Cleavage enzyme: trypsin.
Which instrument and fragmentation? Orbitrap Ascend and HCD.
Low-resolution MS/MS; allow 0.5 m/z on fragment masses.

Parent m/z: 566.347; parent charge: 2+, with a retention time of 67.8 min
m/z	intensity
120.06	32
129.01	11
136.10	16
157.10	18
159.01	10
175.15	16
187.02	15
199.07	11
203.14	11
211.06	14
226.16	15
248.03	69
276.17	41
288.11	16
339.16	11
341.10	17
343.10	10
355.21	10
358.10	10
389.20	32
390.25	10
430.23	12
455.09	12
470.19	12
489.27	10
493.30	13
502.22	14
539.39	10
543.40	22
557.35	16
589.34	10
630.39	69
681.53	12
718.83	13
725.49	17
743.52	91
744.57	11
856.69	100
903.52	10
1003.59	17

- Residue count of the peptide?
  10 residues in total.

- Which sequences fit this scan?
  {"(cam)-AFLLSLAALR": "85%"}

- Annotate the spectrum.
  {"120.06": "imm F", "129.01": "b1", "157.10": "y1-H2O", "175.15": "y1", "248.03": "a2", "276.17": "b2", "288.11": "y2", "389.20": "b3", "390.25": "b3 13C", "430.23": "y4", "502.22": "b4", "543.40": "y5", "557.35": "p-H2O^2+", "589.34": "b5", "630.39": "y6", "725.49": "y7-H2O", "743.52": "y7", "744.57": "y7 13C", "856.69": "y8", "1003.59": "y9"}

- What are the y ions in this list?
  y1, y2, y4, y5, y6, y7, y8 and y9.